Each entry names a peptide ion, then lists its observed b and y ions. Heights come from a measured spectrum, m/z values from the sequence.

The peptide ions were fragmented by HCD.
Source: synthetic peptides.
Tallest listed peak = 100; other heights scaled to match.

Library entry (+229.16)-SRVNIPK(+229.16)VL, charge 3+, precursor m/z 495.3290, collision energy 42
132.102 7 y1
231.170 13 y2
237.155 25 b2++
286.690 4 b3++
317.202 7 b1
343.244 6 y4++
343.711 44 b4++
400.253 14 b5++
448.779 16 b6++
473.303 6 b2
584.392 14 y8++
588.428 22 y3
627.408 7 b7++
685.481 100 y4
798.565 5 y5
799.499 13 b5
896.552 6 b6

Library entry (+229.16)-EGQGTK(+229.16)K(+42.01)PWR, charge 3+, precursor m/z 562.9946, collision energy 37
175.119 56 y1
359.213 18 b1
361.198 3 y2
416.234 6 b2
458.251 25 y3
493.311 3 y5++
530.314 48 b6++
544.293 13 b3
572.345 10 y7++
615.366 100 b7++
628.357 10 y4
636.375 6 y8++
664.885 38 y9++
702.362 2 b5
756.932 36 b9++
985.614 3 y5

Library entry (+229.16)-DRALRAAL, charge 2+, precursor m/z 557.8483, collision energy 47
132.102 32 y1
203.139 17 y2
343.213 3 b4++
345.197 64 b1
385.753 19 y7++
421.264 27 b5++
430.277 20 y4
456.782 15 b6++
492.301 33 b7++
501.298 100 b2
543.361 8 y5
572.335 3 b3
614.398 20 y6
685.419 19 b4
770.500 10 y7

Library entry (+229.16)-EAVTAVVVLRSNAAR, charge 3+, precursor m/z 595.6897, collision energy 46
175.119 100 y1
246.156 7 y2
317.193 9 y3
337.688 2 y6++
359.213 42 b1
394.230 2 y7++
430.250 60 b2
443.764 2 y8++
493.299 3 y9++
518.268 33 y5
529.318 50 b3
542.833 2 y10++
578.352 4 y11++
628.875 5 y12++
630.366 61 b4
634.400 3 b10++
678.410 4 y13++
701.403 80 b5
713.928 9 y14++
734.938 5 b12++
800.472 39 b6
805.975 2 b14++
886.522 2 y8
899.540 9 b7
985.590 2 y9
998.608 2 b8
1155.696 1 y11
1355.812 2 y13
1426.849 2 y14

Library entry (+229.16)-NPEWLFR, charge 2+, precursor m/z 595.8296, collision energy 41
175.119 77 y1
322.187 13 y2
344.213 82 b1
435.271 8 y3
441.266 6 b2
570.308 100 b3
621.351 43 y4
750.393 6 y5
756.388 53 b4
847.446 49 y6
869.472 18 b5

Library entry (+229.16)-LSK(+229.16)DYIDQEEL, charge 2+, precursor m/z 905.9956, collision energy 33
132.102 2 y1
343.254 7 b1
430.286 2 b2
518.246 1 y4
533.321 15 b5++
589.863 16 b6++
647.376 100 b7++
711.406 26 b8++
775.927 43 b9++
787.544 1 b3
840.448 36 b10++
902.571 7 b4
1065.635 3 b5
1178.719 3 b6
1293.745 5 b7
1421.804 1 b8
1468.737 2 y10

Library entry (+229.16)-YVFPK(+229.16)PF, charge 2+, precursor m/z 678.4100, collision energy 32
263.139 8 y2
393.234 48 b1
492.302 51 b2
547.344 94 b5++
595.871 3 b6++
620.397 6 y3
639.370 71 b3
717.450 100 y4
736.423 2 b4
864.518 63 y5
963.586 34 y6
1093.681 5 b5

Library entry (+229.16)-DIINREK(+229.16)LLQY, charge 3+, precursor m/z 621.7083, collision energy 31
182.081 23 y1
310.140 16 y2
345.197 35 b1
458.281 29 b2
485.780 16 b6++
571.365 45 b3
685.408 16 b4
703.422 29 y9++
720.951 13 b8++
759.964 100 y10++
777.493 29 b9++
841.522 16 b10++
893.566 16 y5
1022.608 13 y6